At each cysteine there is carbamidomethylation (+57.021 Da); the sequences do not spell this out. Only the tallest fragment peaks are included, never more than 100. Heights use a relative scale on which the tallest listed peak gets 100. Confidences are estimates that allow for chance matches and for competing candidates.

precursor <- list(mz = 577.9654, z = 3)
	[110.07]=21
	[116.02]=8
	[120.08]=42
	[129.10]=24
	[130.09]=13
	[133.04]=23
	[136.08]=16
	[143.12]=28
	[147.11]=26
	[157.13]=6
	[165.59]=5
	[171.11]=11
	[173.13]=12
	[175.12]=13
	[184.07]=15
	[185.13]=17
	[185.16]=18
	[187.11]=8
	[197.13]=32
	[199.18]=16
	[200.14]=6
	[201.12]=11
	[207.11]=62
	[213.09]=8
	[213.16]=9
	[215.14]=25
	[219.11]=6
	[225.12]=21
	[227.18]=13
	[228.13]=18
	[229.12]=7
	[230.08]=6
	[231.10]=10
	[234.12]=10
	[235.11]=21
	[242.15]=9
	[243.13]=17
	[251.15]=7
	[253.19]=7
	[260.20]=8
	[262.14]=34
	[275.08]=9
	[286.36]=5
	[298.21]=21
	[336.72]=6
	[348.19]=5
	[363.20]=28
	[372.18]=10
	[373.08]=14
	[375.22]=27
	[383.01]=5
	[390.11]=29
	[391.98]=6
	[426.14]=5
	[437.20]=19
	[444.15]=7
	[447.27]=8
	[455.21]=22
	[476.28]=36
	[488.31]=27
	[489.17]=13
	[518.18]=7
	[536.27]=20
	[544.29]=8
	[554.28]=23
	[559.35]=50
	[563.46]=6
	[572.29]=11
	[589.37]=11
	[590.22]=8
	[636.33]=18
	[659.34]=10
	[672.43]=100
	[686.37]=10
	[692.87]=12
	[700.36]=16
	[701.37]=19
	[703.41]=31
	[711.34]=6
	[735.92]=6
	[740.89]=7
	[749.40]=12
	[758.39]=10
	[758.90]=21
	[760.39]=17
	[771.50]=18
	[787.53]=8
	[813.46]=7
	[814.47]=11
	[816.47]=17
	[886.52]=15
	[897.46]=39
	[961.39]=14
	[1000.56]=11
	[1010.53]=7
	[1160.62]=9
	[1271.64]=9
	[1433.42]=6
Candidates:
#1 ELETVCNDVLALLDK - 99%
Chemical formula: C74H126N18O27S
Monoisotopic mass: 1730.8761 Da
Share of listed intensity explained: 37%
Bonds covered: 12 of 14
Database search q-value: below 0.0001
Protein match: 14-3-3 protein eta (Ywhah, P68510)
Order not fixed by the main ion series: E1-L2, T4-V5
Assignments: 129.10: y1-H2O; 130.09: y1-NH3; 133.04: imm(C(cam)); 147.11: y1; 215.14: a2; 225.12: b2-H2O; 243.13: b2; 262.14: y2; 298.21: int. LAL; 336.72: y6++; 372.18: b3; 375.22: y3; 390.11: int. CND; 455.21: b4-H2O; 488.31: y4; 489.17: int. VCND; 554.28: b5-H2O; 559.35: y5; 572.29: b5; 672.43: y6; 771.50: y7; 886.52: y8; 961.39: b8; 1000.56: y9

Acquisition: Species in the dataset: Homo sapiens and Mus musculus. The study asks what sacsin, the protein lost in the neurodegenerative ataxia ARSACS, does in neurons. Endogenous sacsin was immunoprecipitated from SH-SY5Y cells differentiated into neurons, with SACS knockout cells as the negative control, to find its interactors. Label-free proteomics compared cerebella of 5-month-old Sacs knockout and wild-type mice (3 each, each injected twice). The sample: strain: C57BL/6; material: cerebellum; genotype: wild type; extract: whole tissue lysate (8 M urea); method: Orbitrap Exploris 480. The sample was digested using trypsin. Tandem mass spectra were obtained by HCD.